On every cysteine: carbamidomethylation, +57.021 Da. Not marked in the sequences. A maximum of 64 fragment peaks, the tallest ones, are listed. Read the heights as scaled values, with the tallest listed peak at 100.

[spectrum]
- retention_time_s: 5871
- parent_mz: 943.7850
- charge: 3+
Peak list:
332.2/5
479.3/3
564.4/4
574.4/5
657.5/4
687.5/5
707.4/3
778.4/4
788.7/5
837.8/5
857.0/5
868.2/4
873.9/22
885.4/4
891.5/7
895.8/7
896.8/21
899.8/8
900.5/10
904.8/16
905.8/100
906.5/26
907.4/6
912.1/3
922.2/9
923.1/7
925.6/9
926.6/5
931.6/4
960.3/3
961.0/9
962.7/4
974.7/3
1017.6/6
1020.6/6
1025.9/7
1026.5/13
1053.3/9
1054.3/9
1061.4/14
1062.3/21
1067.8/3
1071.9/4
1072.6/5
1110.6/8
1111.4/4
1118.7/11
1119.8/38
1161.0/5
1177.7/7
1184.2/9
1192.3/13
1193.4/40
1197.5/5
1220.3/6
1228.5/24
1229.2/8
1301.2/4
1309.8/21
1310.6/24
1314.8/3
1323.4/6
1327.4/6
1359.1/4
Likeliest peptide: LPYAFDALEPHFDK[Label:13C(6)15N(2)]ETMEIHHDR[Label:13C(6)15N(4)], 0.99
Mods: a heavy SILAC label on K14 and a heavy SILAC label on R23 | Molecular formula: C115[13C]12H183N27[15N]6O38S | Precursor error: -0.5 ppm | Bonds covered: 13 of 22 | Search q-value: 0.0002 | From protein: Superoxide dismutase [Mn/Fe] 1 (sodA, P0A0J1) | Taxon: Staphylococcus aureus
Annotation: 687.5 [y5] | 1177.7 [y9] | 657.5 [y10 2+] | 857.0 [y13 2+] | 905.8 [y14 2+] | 1026.5 [y16 2+] | 1062.3 [y17 2+] | 1119.8 [y18 2+] | 1193.4 [y19 2+] | 1228.5 [y20 2+] | 873.9 [y21 3+] | 906.5 [y22 3+] | 707.4 [b6] | 778.4 [b7] | 1020.6 [b9] | 1071.9 [b18 2+] | 1323.4 [b22 2+] | 961.0 [y15-H2O 2+] | 1110.6 [y18-H2O 2+] | 1184.2 [y19-H2O 2+]

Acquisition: Origin (species): Staphylococcus aureus subsp. aureus str. Newman. The peptides result from digestion with trypsin. MS2 fragmentation method: CID. Fragment m/z values are accurate only to about 0.5.